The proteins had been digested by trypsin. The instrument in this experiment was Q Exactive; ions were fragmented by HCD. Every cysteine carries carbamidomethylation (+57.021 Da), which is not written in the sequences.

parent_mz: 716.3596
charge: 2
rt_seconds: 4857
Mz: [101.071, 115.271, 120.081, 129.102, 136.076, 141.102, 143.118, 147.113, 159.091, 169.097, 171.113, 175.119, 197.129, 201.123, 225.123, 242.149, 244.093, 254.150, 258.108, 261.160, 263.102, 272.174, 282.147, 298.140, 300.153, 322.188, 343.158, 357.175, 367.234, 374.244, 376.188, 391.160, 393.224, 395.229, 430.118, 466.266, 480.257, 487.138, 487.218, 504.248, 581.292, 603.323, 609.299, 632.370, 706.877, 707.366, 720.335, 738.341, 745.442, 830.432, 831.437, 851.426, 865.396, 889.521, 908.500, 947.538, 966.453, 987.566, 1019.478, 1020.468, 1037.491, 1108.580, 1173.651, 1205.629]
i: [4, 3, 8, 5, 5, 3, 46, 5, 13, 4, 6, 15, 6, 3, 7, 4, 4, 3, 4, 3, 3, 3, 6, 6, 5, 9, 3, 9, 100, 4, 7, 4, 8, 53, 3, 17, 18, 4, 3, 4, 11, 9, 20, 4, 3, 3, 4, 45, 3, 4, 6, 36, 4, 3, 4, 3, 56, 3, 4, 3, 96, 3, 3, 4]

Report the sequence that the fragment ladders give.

The neutral mass of the precursor (m/z 716.3596, 2+) is 1430.705 Da.

In the y series, reading runs from the C-terminus and begins at water plus a proton (19.018):
y1 175.119: +156.101 = R
y2 322.188: +147.069 = F
y3 393.224: +71.036 = A
y4 480.257: +87.033 = S
y5 609.299: +129.042 = E
y6 738.341: +129.042 = E
y7 851.426: +113.085 = L/I
y8 966.453: +115.027 = D
y9 1037.491: +71.038 = A
The last y ion falls 394.22 short of MH+, which corresponds to a gap, not read here

For the b series, read from the N-terminus and start from a proton (1.007):
b 225.123: +224.116 = a gap, not read here
b 282.147: +57.024 = G
b 395.229: +113.082 = L/I
b 466.266: +71.037 = A
b 581.292: +115.026 = D

So far the sequence reads [gap 224.116]GLADLEESAFR, with masses in place of the unread parts. L = Leu or Ile.

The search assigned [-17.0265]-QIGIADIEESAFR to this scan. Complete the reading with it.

224.116 = [-17.0265]-QI (calculated 224.116)
Calculated mass 1430.704 Da; observed 1430.705 Da.

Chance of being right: 99%
Fragment annotation: 367.234 = a4, 1037.491 = y9, 966.453 = y8, 395.229 = b4, 143.118 = int(IG-CO), 738.341 = y6, 851.426 = y7, 609.299 = y5, 480.257 = y4, 466.266 = b5, 175.119 = y1, 581.292 = b6, 357.175 = int(GIAD), 322.188 = y2, 120.081 = immonium F, 393.224 = y3, 225.123 = b2, 197.129 = a2, 171.113 = int(IG), 282.147 = b3, 300.153 = int(IAD), 1019.478 = y9-H2O, 101.071 = immonium Q, 242.149 = int(GIA), 720.335 = y6-H2O, 1020.468 = y9-NH3, 254.150 = a3